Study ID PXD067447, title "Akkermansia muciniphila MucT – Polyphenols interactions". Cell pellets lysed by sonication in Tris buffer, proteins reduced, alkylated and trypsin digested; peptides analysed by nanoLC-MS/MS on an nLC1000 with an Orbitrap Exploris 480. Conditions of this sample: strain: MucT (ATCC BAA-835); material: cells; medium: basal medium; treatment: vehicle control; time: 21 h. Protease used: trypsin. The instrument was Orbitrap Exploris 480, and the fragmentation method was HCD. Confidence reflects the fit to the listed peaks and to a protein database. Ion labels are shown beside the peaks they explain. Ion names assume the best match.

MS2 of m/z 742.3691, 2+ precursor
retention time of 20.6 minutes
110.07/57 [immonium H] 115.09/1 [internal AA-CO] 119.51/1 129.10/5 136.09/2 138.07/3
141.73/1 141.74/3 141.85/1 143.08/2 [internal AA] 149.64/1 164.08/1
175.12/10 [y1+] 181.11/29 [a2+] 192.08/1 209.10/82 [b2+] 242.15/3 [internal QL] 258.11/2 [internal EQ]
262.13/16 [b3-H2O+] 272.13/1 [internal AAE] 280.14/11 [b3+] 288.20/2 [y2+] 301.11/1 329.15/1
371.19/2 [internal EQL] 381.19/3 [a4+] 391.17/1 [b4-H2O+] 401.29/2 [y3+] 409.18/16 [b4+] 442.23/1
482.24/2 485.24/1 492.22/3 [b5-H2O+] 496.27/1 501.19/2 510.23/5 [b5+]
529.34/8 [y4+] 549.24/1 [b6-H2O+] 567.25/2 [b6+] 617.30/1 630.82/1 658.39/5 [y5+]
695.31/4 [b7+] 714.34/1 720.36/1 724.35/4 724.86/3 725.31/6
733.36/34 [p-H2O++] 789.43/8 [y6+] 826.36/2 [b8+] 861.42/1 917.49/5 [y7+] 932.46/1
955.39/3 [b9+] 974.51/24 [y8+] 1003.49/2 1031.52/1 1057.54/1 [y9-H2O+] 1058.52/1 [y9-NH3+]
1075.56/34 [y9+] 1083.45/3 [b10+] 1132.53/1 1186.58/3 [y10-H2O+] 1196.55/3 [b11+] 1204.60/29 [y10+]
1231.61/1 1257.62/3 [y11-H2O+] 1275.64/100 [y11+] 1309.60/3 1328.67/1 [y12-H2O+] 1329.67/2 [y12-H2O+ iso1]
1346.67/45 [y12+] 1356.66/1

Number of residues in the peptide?
The peptide has 13 residues.

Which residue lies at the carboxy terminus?
Arginine (R).

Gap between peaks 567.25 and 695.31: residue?
For a gap of 128.06, the match is glutamine (Q), with residue mass 128.06.

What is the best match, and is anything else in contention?
1. HAAETGQMEQLIR (confidence 99%)

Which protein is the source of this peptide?
Mannose-6-phosphate isomerase (Amuc_1245, B2URI5), residues 145 to 157.

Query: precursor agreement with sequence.
Calculated m/z 742.3697 implies an error of -0.9 ppm.

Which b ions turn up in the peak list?
b2, b3, b4, b5, b6, b7, b8, b9, b10 and b11.